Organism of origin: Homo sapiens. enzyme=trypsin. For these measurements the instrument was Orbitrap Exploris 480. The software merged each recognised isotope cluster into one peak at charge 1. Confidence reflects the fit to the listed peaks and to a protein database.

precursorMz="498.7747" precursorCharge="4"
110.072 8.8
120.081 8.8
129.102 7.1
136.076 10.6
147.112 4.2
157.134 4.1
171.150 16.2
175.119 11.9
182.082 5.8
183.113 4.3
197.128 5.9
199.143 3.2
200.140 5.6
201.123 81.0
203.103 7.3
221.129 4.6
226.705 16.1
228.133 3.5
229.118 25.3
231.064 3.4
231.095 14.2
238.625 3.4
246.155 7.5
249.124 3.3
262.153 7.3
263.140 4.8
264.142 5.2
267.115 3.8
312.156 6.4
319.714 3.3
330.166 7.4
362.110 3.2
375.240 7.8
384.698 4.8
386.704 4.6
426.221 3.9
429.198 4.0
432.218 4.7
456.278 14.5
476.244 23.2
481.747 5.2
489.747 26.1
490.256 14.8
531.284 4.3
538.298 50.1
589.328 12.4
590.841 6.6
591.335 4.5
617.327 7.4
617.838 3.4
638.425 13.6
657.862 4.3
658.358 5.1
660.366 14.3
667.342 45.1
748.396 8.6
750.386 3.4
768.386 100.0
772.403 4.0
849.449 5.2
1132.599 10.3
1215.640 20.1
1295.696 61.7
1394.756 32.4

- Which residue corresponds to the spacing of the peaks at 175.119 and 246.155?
  For a gap of 71.036, the match is alanine (A), with residue mass 71.037.

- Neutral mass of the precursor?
  1991.070 Da, found by subtracting 1.00728 from the m/z and multiplying the difference by 4.

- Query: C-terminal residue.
  Arginine, symbol R.

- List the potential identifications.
  HEELKEPVVATVALTEAR
Est. probability: 0.99

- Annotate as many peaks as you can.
  H immonium (110.072), y1 (175.119), y4²⁺ (238.625), y2 (246.155), b7²⁺ (432.218), y4 (476.244), b8²⁺ (481.747), b9²⁺ (531.284), y5 (589.328), b11²⁺ (617.327), b12-H2O²⁺ (657.862), b12-NH3²⁺ (658.358), y6 (660.366), b10 (1132.599), b11-H2O (1215.640)